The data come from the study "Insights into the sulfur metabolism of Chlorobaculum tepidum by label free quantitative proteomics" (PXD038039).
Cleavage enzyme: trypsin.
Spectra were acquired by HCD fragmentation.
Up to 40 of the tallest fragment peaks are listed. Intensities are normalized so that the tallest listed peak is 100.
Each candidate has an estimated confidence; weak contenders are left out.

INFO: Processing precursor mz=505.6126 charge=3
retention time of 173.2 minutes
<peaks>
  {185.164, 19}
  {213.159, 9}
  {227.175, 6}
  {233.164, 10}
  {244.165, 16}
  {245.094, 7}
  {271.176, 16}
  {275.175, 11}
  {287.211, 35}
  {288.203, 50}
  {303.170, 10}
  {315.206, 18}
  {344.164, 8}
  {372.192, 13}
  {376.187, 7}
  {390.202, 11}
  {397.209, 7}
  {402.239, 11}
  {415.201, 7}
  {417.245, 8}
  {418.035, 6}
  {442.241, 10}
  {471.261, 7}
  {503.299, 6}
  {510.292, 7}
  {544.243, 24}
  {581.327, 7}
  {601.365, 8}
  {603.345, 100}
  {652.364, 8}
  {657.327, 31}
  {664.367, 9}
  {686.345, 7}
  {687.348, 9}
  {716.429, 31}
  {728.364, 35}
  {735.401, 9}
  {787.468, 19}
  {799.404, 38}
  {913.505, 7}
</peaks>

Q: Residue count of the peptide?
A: Its length is 14 residues.

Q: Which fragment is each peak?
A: {"y(2)": 288.203, "y(3)": 417.245, "y(5)": 603.345, "y(6)": 716.429, "y(7)": 787.468, "b(2)": 245.094, "b(3)": 344.164, "b(4)": 415.201, "b(5)": 544.243, "b(6)": 657.327, "b(7)": 728.364, "b(8)": 799.404, "y(2)-17": 271.176, "b(7)-64": 664.367, "b(8)-64": 735.401, "internal LV-28": 185.164, "internal LV": 213.159, "internal PVAE": 397.209, "internal PVAEL": 510.292, "internal PVAELA": 581.327}

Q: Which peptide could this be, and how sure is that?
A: M[+15.9949]PVAELAALVSEIR
ID confidence: high
Alternatives: nothing close

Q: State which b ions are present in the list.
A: b2, b3, b4, b5, b6, b7 and b8.

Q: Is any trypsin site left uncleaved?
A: None were missed.

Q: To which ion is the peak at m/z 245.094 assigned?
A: The ion b(2) gives the peak at m/z 245.094; it corresponds to the first 2 residues (MP), charge 1+.

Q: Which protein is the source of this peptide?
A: Putative pyrophosphorylase ModD (modD, Q8KF78), residues 219 to 232.